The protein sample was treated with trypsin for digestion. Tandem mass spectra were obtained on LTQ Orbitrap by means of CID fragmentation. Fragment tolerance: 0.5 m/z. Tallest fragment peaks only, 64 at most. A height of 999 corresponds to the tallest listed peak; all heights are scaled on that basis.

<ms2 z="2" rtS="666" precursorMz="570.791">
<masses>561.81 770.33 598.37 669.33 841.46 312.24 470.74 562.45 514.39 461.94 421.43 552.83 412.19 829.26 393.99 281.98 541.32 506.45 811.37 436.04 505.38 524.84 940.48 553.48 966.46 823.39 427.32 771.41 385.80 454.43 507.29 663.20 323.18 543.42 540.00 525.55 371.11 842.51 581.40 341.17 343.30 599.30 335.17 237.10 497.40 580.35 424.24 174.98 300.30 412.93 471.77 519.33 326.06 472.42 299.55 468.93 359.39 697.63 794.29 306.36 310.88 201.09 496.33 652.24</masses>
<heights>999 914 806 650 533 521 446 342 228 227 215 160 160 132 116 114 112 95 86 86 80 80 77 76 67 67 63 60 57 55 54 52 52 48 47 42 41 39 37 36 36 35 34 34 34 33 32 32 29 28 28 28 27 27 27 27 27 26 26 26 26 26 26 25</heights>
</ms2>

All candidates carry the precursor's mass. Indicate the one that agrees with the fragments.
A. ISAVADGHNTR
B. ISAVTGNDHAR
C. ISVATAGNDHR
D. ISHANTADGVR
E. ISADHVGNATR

Chosen: C (ISVATAGNDHR). A count of matched b and y ions gives 9 for A, 13 for B, 22 for C, 7 for D and 8 for E.

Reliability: high
Peak assignments:
y2 312.24
y3 427.32
y4 541.32
y5 598.37
y6 669.33
y6++ 335.17
y7 770.33
y7++ 385.80
y8 841.46
y8++ 421.43
y9 940.48
y9++ 470.74
y10++ 514.39
b2 201.09
b3 300.30
b5 472.42
b6 543.42
b10 966.46
y5-H2O 580.35
y8-H2O 823.39
y8-H2O++ 412.19
y9-H2O++ 461.94
y10-H2O++ 505.38
b9-H2O 811.37
a4 343.30
precursor-H2O++ 561.81
y5 iso1 599.30
y7 iso1 771.41
y8 iso1 842.51